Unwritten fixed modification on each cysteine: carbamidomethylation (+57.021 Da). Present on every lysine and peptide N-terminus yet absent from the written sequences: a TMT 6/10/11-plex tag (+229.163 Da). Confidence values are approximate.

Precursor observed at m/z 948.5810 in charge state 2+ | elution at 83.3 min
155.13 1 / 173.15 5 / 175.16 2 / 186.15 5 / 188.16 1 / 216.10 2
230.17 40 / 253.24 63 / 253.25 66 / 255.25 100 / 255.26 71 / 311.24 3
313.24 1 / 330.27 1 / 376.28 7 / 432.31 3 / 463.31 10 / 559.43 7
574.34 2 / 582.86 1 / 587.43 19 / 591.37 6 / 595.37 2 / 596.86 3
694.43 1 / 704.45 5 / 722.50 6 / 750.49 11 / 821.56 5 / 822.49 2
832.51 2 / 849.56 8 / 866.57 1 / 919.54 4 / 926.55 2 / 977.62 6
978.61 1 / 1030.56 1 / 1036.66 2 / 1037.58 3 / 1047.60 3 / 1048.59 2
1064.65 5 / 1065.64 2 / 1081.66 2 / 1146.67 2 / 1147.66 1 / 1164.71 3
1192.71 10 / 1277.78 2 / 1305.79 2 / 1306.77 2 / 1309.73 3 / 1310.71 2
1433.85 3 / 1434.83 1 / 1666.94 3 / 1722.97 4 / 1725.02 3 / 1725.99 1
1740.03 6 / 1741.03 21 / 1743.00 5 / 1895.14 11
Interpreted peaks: y(1) 376.28, y(2) 463.31, y(3) 591.37, y(4) 704.45, y(5) 832.51, y(6) 919.54, y(7) 1047.60, y(8) 1146.67, y(9) 1309.73, b(1) 587.43, b(2) 750.49, b(3) 849.56, b(4) 977.62, b(5) 1064.65, b(6) 1192.71, b(6)²⁺ 596.86, b(7) 1305.79, b(8) 1433.85, y(3)-NH3 574.34, a(1) 559.43, a(2) 722.50, a(3) 821.56, a(5) 1036.66, a(6) 1164.71, cleaved tag 230.17
Ranked matches:
1. KYVQSQLQSK | 0.90
Mods: only the fixed ones
Calculated monoisotopic mass: 1895.1449 Da
Share of listed intensity explained: 30%
Bonds covered: 9 of 9
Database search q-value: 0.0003
Source protein: Vitellogenin (MGAL_10B083961, A0A8B6F3S5)
Residues: 528-537
Organism: Mytilus galloprovincialis
Observed mass: 1895.147 Da
Stretches of unproven order: none

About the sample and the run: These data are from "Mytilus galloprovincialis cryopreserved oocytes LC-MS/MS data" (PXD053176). Species sampled: Mytilus galloprovincialis. Sample details: material: oocytes; multiplexed conditions: seawater control, DMSO 1.5 M, ethylene glycol 1.5 M, each cryoprotectant with flash freezing or monitored slow freezing; fraction: 8. The peptides come from proteins digested with trypsin. Acquisition was done on LTQ Orbitrap Elite.